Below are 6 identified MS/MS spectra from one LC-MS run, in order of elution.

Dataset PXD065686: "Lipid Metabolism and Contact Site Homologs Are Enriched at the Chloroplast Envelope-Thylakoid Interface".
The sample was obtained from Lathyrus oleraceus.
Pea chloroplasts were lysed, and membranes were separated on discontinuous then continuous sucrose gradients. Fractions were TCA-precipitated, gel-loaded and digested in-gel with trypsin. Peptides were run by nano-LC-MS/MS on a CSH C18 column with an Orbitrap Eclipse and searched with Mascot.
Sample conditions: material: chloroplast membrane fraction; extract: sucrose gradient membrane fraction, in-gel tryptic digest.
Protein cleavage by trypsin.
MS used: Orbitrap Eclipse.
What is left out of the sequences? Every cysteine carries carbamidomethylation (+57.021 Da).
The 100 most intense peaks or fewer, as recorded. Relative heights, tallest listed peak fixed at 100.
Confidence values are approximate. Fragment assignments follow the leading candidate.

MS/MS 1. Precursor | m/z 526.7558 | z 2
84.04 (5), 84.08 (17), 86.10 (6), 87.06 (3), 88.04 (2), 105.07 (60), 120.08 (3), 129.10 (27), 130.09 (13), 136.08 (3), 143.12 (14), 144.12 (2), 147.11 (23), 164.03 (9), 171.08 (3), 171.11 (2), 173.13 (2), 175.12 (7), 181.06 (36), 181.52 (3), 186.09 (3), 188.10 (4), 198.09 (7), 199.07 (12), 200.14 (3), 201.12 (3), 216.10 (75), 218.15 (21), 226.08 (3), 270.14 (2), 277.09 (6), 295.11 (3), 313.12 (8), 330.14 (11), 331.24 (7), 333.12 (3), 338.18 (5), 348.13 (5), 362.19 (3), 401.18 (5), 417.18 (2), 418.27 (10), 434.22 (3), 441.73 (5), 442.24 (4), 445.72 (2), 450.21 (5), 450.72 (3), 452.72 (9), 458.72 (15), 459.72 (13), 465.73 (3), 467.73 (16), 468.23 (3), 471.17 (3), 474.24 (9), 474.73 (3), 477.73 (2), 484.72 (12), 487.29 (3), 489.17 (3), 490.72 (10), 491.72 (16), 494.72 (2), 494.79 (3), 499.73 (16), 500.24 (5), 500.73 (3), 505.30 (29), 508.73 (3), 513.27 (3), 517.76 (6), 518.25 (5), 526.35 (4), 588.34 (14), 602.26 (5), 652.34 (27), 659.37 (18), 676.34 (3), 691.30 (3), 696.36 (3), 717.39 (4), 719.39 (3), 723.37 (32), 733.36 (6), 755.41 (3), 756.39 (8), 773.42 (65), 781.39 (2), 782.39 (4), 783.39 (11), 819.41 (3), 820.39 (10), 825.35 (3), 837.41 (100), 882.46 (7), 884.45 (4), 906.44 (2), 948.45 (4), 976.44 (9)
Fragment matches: 84.04 immonium Q-NH3, 84.08 immonium K-NH3, 86.10 immonium L/I, 87.06 immonium N, 129.10 y1-H2O+, 130.09 y1-NH3+, 147.11 y1+, 186.09 int(NA), 188.10 a2+, 198.09 b2-H2O+, 199.07 b2-NH3+, 200.14 y2-H2O+, 201.12 y2-NH3+, 216.10 b2+, 218.15 y2+, 313.12 b3-NH3+, 330.14 b3+, 331.24 y3+, 333.12 int(NAM(ox)), 362.19 y7++, 401.18 b4+, 418.27 y4+, 474.24 y9-H2O++, 474.73 y9-NH3++, 487.29 y5-H2O+, 505.30 y5+, 588.34 y6-CH4SO+, 652.34 y6+, 659.37 y7-CH4SO+, 723.37 y7+, 773.42 y8-CH4SO+, 819.41 y8-H2O+, 820.39 y8-NH3+, 837.41 y8+, 948.45 y9-NH3+
Likeliest peptide: SQNAM(ox)SSLAK (prob. 0.99)
Calculated mass: 1051.4968 Da | Precursor mass error: +0.2 ppm | Bonds covered: 8 of 9 | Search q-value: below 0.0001 | Species: Pisum sativum

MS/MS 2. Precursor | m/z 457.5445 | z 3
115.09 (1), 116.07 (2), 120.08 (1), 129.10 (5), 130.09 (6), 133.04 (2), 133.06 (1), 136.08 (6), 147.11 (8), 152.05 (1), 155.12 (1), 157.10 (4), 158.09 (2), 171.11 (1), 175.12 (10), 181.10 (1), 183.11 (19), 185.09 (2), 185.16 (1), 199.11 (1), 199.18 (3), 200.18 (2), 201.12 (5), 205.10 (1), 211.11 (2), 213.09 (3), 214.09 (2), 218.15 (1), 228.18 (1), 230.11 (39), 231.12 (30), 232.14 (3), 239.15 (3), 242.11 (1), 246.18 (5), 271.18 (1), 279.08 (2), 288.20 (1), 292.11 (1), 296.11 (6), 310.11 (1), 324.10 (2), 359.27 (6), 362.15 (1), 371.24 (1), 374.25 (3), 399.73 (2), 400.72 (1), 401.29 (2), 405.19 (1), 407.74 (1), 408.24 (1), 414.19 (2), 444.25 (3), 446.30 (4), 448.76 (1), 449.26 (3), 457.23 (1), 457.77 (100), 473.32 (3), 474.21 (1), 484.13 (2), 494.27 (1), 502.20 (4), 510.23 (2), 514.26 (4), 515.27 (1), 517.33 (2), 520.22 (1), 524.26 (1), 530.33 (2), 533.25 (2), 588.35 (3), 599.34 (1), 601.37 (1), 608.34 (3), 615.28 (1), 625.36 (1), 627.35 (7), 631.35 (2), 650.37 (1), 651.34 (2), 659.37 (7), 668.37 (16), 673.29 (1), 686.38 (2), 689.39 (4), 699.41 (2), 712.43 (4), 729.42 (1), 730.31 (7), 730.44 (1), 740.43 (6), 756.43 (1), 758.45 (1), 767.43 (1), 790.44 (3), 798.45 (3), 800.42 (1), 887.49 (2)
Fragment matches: 133.04 a1+, 136.08 immonium Y, 158.09 y1-NH3+, 175.12 y1+, 296.11 a2+, 324.10 b2+, 374.25 y3+, 444.25 y8++, 473.32 y4+, 484.13 b3+, 524.26 y9++, 588.35 y5+, 689.39 y6+, 790.44 y7+, 887.49 y8+
Likeliest peptide: CYCPTTDVAKR (prob. 0.99)
Calculated mass: 1369.6119 Da | Precursor mass error: -0.1 ppm | Bonds covered: 8 of 10 | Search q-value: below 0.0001 | Species: Pisum sativum
Probable second peptide in the scan: SPGYYDGR (2+, m/z 457.70): 185.09 b2+, 232.14 y2+, 242.11 b3+, 510.23 y4+, 673.29 y5+, 730.31 y6+

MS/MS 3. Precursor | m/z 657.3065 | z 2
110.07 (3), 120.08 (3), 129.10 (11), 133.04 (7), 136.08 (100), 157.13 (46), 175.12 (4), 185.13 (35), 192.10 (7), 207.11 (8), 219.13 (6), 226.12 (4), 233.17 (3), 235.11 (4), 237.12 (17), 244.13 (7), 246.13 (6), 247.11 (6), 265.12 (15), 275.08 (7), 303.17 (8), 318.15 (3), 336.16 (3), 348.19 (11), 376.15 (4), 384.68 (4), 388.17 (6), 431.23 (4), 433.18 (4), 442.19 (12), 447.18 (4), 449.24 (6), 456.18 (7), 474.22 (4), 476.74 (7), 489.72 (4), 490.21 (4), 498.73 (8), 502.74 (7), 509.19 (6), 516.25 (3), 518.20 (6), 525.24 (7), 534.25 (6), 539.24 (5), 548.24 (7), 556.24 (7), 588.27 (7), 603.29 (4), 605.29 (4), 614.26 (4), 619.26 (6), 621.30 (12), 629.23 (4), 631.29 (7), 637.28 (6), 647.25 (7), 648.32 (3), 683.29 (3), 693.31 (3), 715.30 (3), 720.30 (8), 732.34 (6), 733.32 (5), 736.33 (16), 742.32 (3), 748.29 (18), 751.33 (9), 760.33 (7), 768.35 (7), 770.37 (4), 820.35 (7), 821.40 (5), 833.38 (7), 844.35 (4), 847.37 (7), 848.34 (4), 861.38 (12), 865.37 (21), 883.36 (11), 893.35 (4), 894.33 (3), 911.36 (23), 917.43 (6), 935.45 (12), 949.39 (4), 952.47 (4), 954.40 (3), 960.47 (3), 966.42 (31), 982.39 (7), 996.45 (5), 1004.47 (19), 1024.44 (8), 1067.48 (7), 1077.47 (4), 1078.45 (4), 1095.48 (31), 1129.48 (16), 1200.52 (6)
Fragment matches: 133.04 immonium C(cam), 136.08 immonium Y, 157.13 a2+, 185.13 b2+, 207.11 int(AY-CO), 219.13 y2+, 235.11 int(AY), 237.12 int(YT-CO), 244.13 int(DK), 247.11 int(YT-H2O), 265.12 int(YT), 275.08 int(NC), 318.15 int(AYT-H2O), 336.16 int(AYT), 348.19 b3+, 388.17 int(NCI), 431.23 b4-H2O+, 449.24 b4+, 474.22 int(TEDK), 509.19 int(YTED), 518.20 int(DKNC), 539.24 b9-H2O++, 548.24 b9++, 556.24 y9-H2O++, 603.29 y5-H2O+, 621.30 y5+, 693.31 b6+, 736.33 y6+, 821.40 b7+, 847.37 y7-H2O+, 848.34 y7-NH3+, 865.37 y7+, 917.43 b8-H2O+, 935.45 b8+, 949.39 y8-NH3+, 966.42 y8+, 1067.48 a9+, 1077.47 b9-H2O+, 1078.45 b9-NH3+, 1095.48 b9+, 1129.48 y9+, 1200.52 y10+
Likeliest peptide: LAYTEDKNCIS (prob. 0.99)
Calculated mass: 1312.5969 Da | Precursor mass error: +1.2 ppm | Bonds covered: 9 of 10 | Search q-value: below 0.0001 | Species: Pisum sativum

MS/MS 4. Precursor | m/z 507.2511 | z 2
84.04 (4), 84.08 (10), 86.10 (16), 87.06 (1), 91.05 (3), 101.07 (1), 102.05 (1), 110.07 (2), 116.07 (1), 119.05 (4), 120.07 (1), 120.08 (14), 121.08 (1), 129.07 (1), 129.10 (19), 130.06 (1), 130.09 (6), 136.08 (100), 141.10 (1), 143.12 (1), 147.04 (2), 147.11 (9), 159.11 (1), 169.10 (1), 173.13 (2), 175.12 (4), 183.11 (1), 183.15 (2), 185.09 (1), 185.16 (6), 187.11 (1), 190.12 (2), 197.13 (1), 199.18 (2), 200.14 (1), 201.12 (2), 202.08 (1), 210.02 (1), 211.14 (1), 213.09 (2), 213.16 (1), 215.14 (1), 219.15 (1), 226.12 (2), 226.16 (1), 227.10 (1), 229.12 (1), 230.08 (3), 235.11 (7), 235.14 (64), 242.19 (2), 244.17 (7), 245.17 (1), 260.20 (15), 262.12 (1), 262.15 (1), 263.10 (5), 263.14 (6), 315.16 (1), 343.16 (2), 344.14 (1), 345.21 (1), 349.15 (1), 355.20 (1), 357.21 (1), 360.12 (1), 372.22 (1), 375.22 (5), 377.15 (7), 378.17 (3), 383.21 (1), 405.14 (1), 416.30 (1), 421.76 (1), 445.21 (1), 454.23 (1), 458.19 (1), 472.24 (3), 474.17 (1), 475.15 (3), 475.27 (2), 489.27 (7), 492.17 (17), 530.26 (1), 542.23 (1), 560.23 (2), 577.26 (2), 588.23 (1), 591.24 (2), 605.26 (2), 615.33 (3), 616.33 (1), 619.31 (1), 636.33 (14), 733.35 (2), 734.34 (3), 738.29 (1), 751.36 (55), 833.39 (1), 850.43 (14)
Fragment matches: 84.08 immonium K-NH3, 86.10 immonium L/I, 87.06 immonium N, 120.08 immonium F, 121.08 immonium F M+1, 129.10 y1-H2O+, 130.09 y1-NH3+, 136.08 immonium Y, 147.11 y1+, 201.12 int(DL-CO), 202.08 int(ND-CO), 229.12 int(DL), 230.08 int(ND), 235.11 int(DF-CO), 235.14 a2+, 242.19 y2-H2O+, 260.20 y2+, 262.12 int(FN), 263.10 int(DF), 263.14 b2+, 343.16 int(NDL), 357.21 y3-H2O+, 375.22 y3+, 377.15 int(DFN), 378.17 b3+, 472.24 y4-NH3+, 489.27 y4+, 492.17 int(DFND), 619.31 y5-NH3+, 636.33 y5+, 733.35 y6-H2O+, 734.34 y6-NH3+, 751.36 y6+, 850.43 y7+
Likeliest peptide: YVDFNDLK (prob. 0.99)
Calculated mass: 1012.4866 Da | Precursor mass error: +1.1 ppm | Bonds covered: 7 of 7 | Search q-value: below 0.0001 | Species: Pisum sativum

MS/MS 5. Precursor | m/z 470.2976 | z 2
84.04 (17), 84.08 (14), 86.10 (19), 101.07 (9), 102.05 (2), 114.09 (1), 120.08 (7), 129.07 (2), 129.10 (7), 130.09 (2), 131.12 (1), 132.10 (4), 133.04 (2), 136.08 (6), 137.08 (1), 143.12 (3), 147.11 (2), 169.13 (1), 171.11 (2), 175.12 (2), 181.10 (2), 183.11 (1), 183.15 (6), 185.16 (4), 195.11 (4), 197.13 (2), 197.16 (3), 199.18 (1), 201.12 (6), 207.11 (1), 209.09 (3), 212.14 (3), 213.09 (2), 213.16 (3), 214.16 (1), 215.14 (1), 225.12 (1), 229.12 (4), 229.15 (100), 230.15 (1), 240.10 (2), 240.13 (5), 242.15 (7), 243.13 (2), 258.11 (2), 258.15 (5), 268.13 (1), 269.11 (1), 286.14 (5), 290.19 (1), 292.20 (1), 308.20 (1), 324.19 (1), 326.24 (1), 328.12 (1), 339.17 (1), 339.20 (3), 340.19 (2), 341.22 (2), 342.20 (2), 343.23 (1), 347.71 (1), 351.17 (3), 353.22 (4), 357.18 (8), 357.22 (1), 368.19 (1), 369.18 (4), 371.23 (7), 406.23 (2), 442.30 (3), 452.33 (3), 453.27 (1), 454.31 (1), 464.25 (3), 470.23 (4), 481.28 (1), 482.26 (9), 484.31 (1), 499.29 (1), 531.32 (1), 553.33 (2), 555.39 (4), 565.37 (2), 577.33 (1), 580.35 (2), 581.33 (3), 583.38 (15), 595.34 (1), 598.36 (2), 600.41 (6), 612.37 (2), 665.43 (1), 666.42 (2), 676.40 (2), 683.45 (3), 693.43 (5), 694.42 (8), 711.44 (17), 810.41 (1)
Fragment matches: 84.04 immonium E-H2O, 84.08 immonium K-NH3, 86.10 immonium L/I, 101.07 immonium Q, 102.05 immonium E, 114.09 y1-H2O+, 132.10 y1+, 185.16 int(LV-CO), 213.16 int(LV), 214.16 int(LQ-CO), 215.14 int(EL-CO), 225.12 int(EL-H2O), 229.15 y2+, 230.15 a2+, 240.13 b2-H2O+, 242.15 int(LQ), 243.13 int(EL), 258.15 b2+, 292.20 b5++, 324.19 int(ELV-H2O), 326.24 int(LVL), 339.20 y3-H2O+, 340.19 y3-NH3+, 341.22 int(VLQ), 342.20 int(ELV), 343.23 a3+, 347.71 b6-NH3++, 353.22 b3-H2O+, 357.22 y3+, 371.23 b3+, 453.27 b4-NH3+, 454.31 int(LVLQ), 555.39 a5+, 565.37 b5-H2O+, 583.38 b5+, 683.45 a6+, 693.43 b6-H2O+, 694.42 b6-NH3+, 711.44 b6+
Likeliest peptide: KELVLQPL (prob. 0.98)
Calculated mass: 938.5801 Da | Precursor mass error: +0.6 ppm | Bonds covered: 5 of 7 | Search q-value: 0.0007 | Species: Pisum sativum

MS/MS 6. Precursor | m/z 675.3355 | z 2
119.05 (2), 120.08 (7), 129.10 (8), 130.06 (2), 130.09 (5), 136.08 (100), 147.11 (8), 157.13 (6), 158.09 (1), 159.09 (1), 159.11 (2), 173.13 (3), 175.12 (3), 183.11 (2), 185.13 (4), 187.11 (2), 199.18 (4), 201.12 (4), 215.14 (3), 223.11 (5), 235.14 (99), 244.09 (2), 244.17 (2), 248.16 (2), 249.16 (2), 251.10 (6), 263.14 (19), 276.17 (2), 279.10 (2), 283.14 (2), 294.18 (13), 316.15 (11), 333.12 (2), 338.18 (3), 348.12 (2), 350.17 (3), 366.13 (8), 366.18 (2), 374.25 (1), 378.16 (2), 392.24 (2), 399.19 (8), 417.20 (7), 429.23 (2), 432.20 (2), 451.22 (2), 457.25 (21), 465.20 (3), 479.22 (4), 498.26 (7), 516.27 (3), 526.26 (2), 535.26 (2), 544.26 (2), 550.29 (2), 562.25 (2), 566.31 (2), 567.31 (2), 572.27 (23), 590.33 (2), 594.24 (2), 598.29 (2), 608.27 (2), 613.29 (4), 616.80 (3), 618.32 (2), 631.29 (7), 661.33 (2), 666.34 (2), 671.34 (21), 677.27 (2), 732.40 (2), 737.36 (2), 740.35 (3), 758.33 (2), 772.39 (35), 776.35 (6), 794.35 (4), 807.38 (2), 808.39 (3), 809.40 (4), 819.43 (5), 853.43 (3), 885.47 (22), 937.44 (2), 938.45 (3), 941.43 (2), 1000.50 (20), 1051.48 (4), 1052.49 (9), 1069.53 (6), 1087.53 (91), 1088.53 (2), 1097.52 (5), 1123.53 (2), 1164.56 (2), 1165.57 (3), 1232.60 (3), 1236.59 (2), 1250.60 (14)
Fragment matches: 120.08 immonium F, 129.10 y1-H2O+, 130.09 y1-NH3+, 136.08 immonium Y, 147.11 y1+, 173.13 int(TV-CO), 183.11 int(TV-H2O), 201.12 int(TV), 215.14 int(LT), 223.11 int(YS-CO), 235.14 a2+, 251.10 int(YS), 263.14 b2+, 276.17 y2-H2O+, 279.10 int(DY), 294.18 y2+, 316.15 int(SDL), 350.17 b3+, 366.13 int(YSD), 378.16 int(VDY), 417.20 int(SDLT), 457.25 y3+, 465.20 b4+, 479.22 int(YSDL), 572.27 y4+, 616.80 y10-H2O++, 671.34 y5+, 772.39 y6+, 885.47 y7+, 1000.50 y8+, 1069.53 y9-H2O+, 1087.53 y9+, 1088.53 y9+ M+1, 1250.60 y10+
Likeliest peptide: VYSDLTVDYFK (prob. 0.99)
Calculated mass: 1348.6551 Da | Precursor mass error: +1.0 ppm | Bonds covered: 10 of 10 | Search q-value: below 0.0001